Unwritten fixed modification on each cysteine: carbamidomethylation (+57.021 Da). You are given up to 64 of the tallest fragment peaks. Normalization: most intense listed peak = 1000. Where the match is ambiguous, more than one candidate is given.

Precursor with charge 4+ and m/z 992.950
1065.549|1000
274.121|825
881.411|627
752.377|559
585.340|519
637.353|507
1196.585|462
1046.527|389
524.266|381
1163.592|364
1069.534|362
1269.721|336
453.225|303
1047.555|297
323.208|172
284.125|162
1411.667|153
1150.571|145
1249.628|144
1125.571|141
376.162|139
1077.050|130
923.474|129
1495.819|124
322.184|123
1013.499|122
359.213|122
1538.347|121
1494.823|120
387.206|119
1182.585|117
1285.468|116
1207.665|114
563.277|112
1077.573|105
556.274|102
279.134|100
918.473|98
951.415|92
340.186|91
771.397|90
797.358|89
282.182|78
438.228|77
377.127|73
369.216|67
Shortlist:
* MAAISESNINLCGSHCGVSIGEDGPSQMALEDLAMFR as its M+1 isotope: 80%
* none of these: 20%
Precursor neutral mass: 3967.771 Da (M+1 peak)
Labelled peaks: 1065.549 y9; 274.121 b3; 881.411 y7; 752.377 y6; 637.353 y5; 1196.585 y10; 524.266 y4; 453.225 y3; 1411.667 y12; 322.184 y2; 359.213 a4; 387.206 b4; 951.415 b18++

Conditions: Origin (species): Homo sapiens. Sample conditions: material: colon mucosa biopsy (sigmoid); clinical group: ulcerative colitis (non-inflamed tissue); method: nanoLC C18, Q Exactive Plus, positive DDA, label-free. The proteins underwent trypsin digestion. For these spectra the fragmentation method was HCD.